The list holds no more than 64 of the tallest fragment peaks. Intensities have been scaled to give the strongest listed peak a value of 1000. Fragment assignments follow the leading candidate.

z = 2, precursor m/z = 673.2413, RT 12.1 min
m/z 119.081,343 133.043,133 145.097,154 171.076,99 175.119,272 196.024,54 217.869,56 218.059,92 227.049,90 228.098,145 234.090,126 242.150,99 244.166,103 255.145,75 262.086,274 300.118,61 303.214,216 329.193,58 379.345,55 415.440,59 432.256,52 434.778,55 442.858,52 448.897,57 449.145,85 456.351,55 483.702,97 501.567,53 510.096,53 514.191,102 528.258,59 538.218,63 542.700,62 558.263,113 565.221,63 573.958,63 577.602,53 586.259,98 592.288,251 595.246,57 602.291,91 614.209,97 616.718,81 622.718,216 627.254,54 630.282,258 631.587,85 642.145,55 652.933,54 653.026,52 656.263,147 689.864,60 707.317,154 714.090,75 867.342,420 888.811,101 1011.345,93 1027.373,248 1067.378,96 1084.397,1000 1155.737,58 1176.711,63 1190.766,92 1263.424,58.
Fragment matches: y1 +R = 175.119 | y2 +K = 303.214 | y3 +E = 432.256 | y4 +C[Carbamidomethyl] = 592.288 | y5 +D = 707.317 | y6 +C[Carbamidomethyl] = 867.342 | y7 +C[Carbamidomethyl] = 1027.373 | y7(2+) = 514.191 | y8 +G = 1084.397 | y8(2+) = 542.700 | y9(2+) +C[Carbamidomethyl] = 622.718 | b2 +TC[Carbamidomethyl] = 262.086 | y8-17 = 1067.378 | y9-17(2+) = 614.209 | a2 = 234.090 | int(C[Carbamidomethyl]G) = 218.059 | imm. C(cam) = 133.043
Top candidate: TC[Carbamidomethyl]GC[Carbamidomethyl]C[Carbamidomethyl]DC[Carbamidomethyl]EKR - 99%
PTMs: carbamidomethylation on C2, carbamidomethylation on C4, carbamidomethylation on C5 and carbamidomethylation on C7
Molecular formula: C47H80N18O20S4
Monoisotopic mass: 1344.4679 Da
Precursor error: +0.1 ppm
Precursor neutral mass: 1344.468 Da
Order taken from the database: none

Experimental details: The sample was prepared from Homo sapiens. Sample conditions: clinical group: histologically normal; time: adult; material: prostate; extract: SDS-PAGE gel protein fractionation; method: gel fractionation, LTQ Orbitrap Elite; fraction: 06. How were the ions fragmented? By HCD.